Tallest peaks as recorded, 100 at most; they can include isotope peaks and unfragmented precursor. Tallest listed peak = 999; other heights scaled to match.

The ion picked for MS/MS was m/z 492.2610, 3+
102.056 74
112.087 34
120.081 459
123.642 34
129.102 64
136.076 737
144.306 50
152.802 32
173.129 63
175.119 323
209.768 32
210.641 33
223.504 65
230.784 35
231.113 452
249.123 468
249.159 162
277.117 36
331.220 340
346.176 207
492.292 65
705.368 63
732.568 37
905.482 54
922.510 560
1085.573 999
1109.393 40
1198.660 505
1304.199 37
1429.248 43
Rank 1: EFLYSILYDRR
P(correct): 99%
Error: -0.3 ppm
Cleavages seen: 5 of 10
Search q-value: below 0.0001
Observed mass: 1473.761 Da
Marked peaks:
a1	102.056
imm R-NH3	112.087
imm F	120.081
imm Y	136.076
y1	175.119
a2	249.123
b2	277.117
y2	331.220
y5-NH3	705.368
y7-NH3	905.482
y7	922.510
y8	1085.573
y9	1198.660

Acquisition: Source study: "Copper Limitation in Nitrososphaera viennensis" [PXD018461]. The sample was prepared from Nitrososphaera viennensis EN76. Experimental condition: strain: EN76; material: cells; treatment: copper limitation (TETA chelator); time: 13 days; extract: TRIzol protein extract. The peptides result from digestion with trypsin. The mass spectrometer used for acquisition was Q Exactive Plus. Processing: isotope clusters collapsed and converted to charge 1; other peaks left as measured.